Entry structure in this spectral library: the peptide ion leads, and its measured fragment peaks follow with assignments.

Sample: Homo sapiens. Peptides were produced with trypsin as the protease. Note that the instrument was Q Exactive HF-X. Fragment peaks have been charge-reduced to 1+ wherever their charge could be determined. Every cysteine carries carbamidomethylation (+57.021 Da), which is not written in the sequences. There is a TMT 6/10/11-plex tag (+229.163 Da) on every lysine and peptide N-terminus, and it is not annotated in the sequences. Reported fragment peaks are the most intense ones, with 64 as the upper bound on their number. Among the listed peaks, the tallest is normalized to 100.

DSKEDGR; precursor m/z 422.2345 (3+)
peak 100.051 / 2;
peak 110.071 / 6;
peak 112.087 / 12 "immonium R-NH3";
peak 113.071 / 3;
peak 115.087 / 6;
peak 116.071 / 7;
peak 119.049 / 2;
peak 132.070 / 2;
peak 136.076 / 10;
peak 157.109 / 3 "y1-H2O";
peak 158.093 / 12 "y1-NH3";
peak 172.108 / 3;
peak 173.092 / 4;
peak 175.119 / 22 "y1";
peak 175.157 / 2;
peak 176.160 / 4;
peak 188.160 / 4;
peak 198.088 / 2;
peak 210.760 / 3;
peak 215.114 / 7 "y2-NH3";
peak 230.171 / 23 "intact tag";
peak 232.141 / 91 "y2";
peak 247.197 / 2;
peak 248.181 / 3;
peak 272.172 / 3;
peak 273.213 / 4;
peak 324.980 / 2;
peak 330.141 / 2 "y3-NH3";
peak 347.167 / 7 "y3";
peak 387.784 / 2;
peak 405.796 / 3;
peak 443.282 / 2;
peak 449.256 / 4;
peak 462.232 / 3;
peak 466.260 / 2;
peak 472.265 / 5;
peak 632.360 / 3;
peak 689.367 / 5 "SKED internal";
peak 761.403 / 2;
peak 761.493 / 6 "a3";
peak 763.373 / 5;
peak 785.961 / 4;
peak 789.487 / 10 "b3";
peak 804.394 / 2;
peak 875.432 / 5;
peak 876.431 / 20;
peak 890.535 / 9 "a4";
peak 918.530 / 10 "b4";
peak 920.501 / 19 "y6";
peak 931.411 / 2;
peak 948.437 / 6;
peak 950.438 / 7;
peak 952.440 / 5;
peak 961.573 / 7;
peak 1033.557 / 54 "b5";
peak 1035.524 / 7;
peak 1089.535 / 14;
peak 1107.563 / 83;
peak 1136.564 / 2;
peak 1166.592 / 2;
peak 1246.681 / 2;
peak 1264.690 / 100 "prec";
peak 1412.790 / 3;
peak 1430.799 / 13
Conf.: 98%

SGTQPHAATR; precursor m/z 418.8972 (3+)
peak 101.071 / 1 "immonium Q";
peak 110.071 / 3 "immonium H";
peak 149.023 / 100;
peak 167.034 / 4;
peak 175.119 / 3 "y1";
peak 207.124 / 3;
peak 209.103 / 1;
peak 211.230 / 3;
peak 230.170 / 1 "intact tag";
peak 235.119 / 2;
peak 278.154 / 2 "y5++";
peak 286.876 / 1;
peak 324.872 / 4;
peak 340.821 / 5;
peak 347.203 / 2 "y3";
peak 374.224 / 2 "b2";
peak 380.864 / 2;
peak 400.783 / 2;
peak 400.985 / 1;
peak 431.246 / 1;
peak 457.260 / 2 "b3-H2O";
peak 475.271 / 5 "b3";
peak 492.298 / 3;
peak 555.300 / 3 "y5";
peak 575.336 / 2 "a4";
peak 603.330 / 4 "b4";
peak 652.353 / 3 "y6"
Conf.: 99%

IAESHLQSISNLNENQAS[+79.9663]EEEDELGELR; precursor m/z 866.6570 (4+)
peak 101.071 / 11 "immonium Q";
peak 102.055 / 17 "immonium E";
peak 110.071 / 41 "immonium H";
peak 132.076 / 8;
peak 158.092 / 8 "y1-NH3";
peak 175.119 / 47 "y1";
peak 181.060 / 6;
peak 199.071 / 17;
peak 202.082 / 11 "SN internal";
peak 209.055 / 6;
peak 216.098 / 8 "QS internal";
peak 226.082 / 27 "NE-H2O internal";
peak 227.066 / 11 "ED-H2O internal";
peak 228.134 / 9 "NL internal";
peak 230.170 / 16 "intact tag";
peak 241.081 / 6;
peak 243.108 / 11 "NQ internal";
peak 244.092 / 17 "NE internal";
peak 245.076 / 9 "ED internal";
peak 270.108 / 6;
peak 271.176 / 10 "y2-NH3";
peak 288.203 / 72 "y2";
peak 311.171 / 7;
peak 315.166 / 7 "ISN internal";
peak 328.113 / 7;
peak 343.253 / 10 "b1";
peak 353.141 / 7;
peak 356.108 / 9;
peak 381.140 / 8;
peak 414.290 / 6 "b2";
peak 417.245 / 8 "y3";
peak 474.266 / 42 "y4";
peak 543.333 / 17 "b3";
peak 587.350 / 21 "y5";
peak 630.365 / 20 "b4";
peak 716.392 / 19 "y6";
peak 739.428 / 48 "a5";
peak 749.412 / 17 "b5-H2O";
peak 767.423 / 100 "b5";
peak 831.419 / 15 "y7";
peak 852.512 / 7 "a6";
peak 880.507 / 44 "b6";
peak 897.533 / 11;
peak 960.460 / 16 "y8";
peak 980.570 / 8 "a7";
peak 1008.565 / 70 "b7";
peak 1067.603 / 7 "a8";
peak 1077.587 / 62 "b8-H2O";
peak 1089.502 / 12 "y9";
peak 1095.597 / 51 "b8";
peak 1162.674 / 6;
peak 1180.686 / 12 "a9";
peak 1190.670 / 35 "b9-H2O";
peak 1208.681 / 12 "b9";
peak 1277.701 / 25 "b10-H2O";
peak 1287.563 / 14 "y11-H3PO4";
peak 1295.713 / 17 "b10";
peak 1358.600 / 23 "y12-H3PO4";
peak 1391.743 / 25 "b11-H2O";
peak 1409.754 / 31 "b11";
peak 1522.839 / 26 "b12";
peak 1619.856 / 6 "b13-NH3";
peak 1636.881 / 9 "b13";
peak 1765.925 / 11 "b14"
Conf.: 99%